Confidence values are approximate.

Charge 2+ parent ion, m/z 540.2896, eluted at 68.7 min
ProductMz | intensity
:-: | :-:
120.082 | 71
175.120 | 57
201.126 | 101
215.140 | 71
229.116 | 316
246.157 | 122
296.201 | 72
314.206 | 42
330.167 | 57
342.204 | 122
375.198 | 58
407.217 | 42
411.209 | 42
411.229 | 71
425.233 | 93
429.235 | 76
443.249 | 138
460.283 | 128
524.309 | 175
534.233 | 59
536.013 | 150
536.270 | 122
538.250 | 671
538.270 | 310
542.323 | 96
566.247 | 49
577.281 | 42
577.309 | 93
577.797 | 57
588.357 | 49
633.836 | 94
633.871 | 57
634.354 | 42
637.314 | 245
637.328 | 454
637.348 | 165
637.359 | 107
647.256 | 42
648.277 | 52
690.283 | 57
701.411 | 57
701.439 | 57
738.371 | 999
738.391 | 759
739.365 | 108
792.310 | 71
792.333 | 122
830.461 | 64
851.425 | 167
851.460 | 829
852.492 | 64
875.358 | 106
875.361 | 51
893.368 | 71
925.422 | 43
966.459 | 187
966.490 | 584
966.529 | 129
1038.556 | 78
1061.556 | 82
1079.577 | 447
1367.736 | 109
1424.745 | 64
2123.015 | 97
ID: IDITVYEAR (near certain, 99%)
Modified residues: none
Calculated mass: 1078.5659 Da
Explained intensity: 50%
Cleavages seen: 8 of 8
Source protein: Synaptotagmin-2 (D915_002985, A0A2H1CL77)
Position in protein: 252-260
Observed mass: 1078.565 Da
Order not shown by the fragments: none
Ion assignments:
y1: 175.120
a2: 201.126
int IT: 215.140
b2: 229.116
y2: 246.157
a3: 314.206
int DIT: 330.167
b3: 342.204
y3: 375.198
b4-H2O: 425.233
int DITV: 429.235
b4: 443.249
b5-H2O: 524.309
y4: 538.270
b5: 542.323
y5: 637.328
y6: 738.371
y7: 851.460
y8: 966.490
p: 1079.577

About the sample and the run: Origin (species): Fasciola hepatica. Sample conditions: material: extracellular vesicles from excretory-secretory products; time: adult stage, 5 h culture; extract: gravity flow dialysis isolation. Digest: trypsin.